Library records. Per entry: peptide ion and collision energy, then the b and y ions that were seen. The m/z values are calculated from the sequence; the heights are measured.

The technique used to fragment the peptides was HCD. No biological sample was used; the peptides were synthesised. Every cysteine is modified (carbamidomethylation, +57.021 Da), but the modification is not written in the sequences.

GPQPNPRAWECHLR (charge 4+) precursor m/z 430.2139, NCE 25
{479.239, 1000} y11^3
{612.806, 480} y9^2
{669.828, 190} y10^2
{155.081, 120} b2
{293.150, 80} y4^2
{408.873, 60} y9^3
{714.335, 60} y5
{425.262, 50} y3
{585.293, 50} y4
{175.119, 30} y1
{283.140, 30} b3
{288.203, 30} y2
{446.888, 30} y10^3
{718.354, 30} y11^2
{213.135, 20} y3^2
{380.193, 20} b4
{564.280, 20} y8^2

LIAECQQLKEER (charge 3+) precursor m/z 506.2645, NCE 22
{645.809, 1000} y10^2
{227.175, 110} b2
{610.290, 70} y9^2
{702.351, 70} y11^2
{545.769, 40} y8^2
{298.213, 10} b3

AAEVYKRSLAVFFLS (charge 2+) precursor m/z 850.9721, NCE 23
{798.451, 1000} b14^2
{741.909, 545} b13^2
{668.375, 273} b12^2
{1188.674, 182} b11
{513.271, 91} y4
{594.840, 91} b11^2

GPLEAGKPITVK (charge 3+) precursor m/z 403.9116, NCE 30
{557.366, 1000} y5
{155.081, 870} b2
{147.113, 700} y1
{407.263, 580} y8^2
{528.327, 540} y10^2
{279.186, 480} y5^2
{471.785, 360} y9^2
{347.229, 340} y3
{813.519, 310} y8
{246.181, 180} y2
{268.166, 160} b3
{742.482, 160} y7
{460.313, 140} y4
{371.745, 90} y7^2
{397.208, 70} b4
{942.562, 70} y9
{468.245, 50} b5
{343.234, 40} y6^2
{576.853, 40} y11^2
{685.461, 30} y6
{375.711, 20} b8^2
{525.267, 20} b6

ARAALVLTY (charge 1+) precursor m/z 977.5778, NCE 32
{582.372, 1000} b6
{796.504, 932} b8
{695.456, 682} b7
{228.146, 591} b2
{483.304, 523} b5
{283.129, 341} y2
{370.220, 295} b4
{299.183, 250} b3

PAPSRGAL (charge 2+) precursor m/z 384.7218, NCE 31
{600.346, 1000} y6
{671.383, 300} y7
{300.677, 190} y6^2
{169.097, 180} b2
{503.294, 110} y5
{132.102, 20} y1
{416.262, 10} y4

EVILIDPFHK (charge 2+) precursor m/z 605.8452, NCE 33
{528.293, 1000} y4
{229.118, 590} b2
{869.488, 540} y7
{756.404, 510} y6
{643.320, 330} y5
{982.572, 310} y8
{342.202, 290} b3
{284.172, 270} y2
{455.286, 70} b4
{431.240, 60} y3
{435.248, 50} y7^2
{147.113, 40} y1
{491.790, 40} y8^2
{378.706, 10} y6^2

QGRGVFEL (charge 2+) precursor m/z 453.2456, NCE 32
{645.347, 1000} b6
{774.389, 930} b7
{132.102, 890} y1
{498.278, 650} b5
{387.698, 190} b7^2
{777.425, 110} y7
{342.188, 70} b3
{399.210, 70} b4
{323.177, 60} b6^2
{249.643, 50} b5^2
{261.145, 40} y2
{720.404, 30} y6
{186.087, 20} b2
{408.213, 20} y3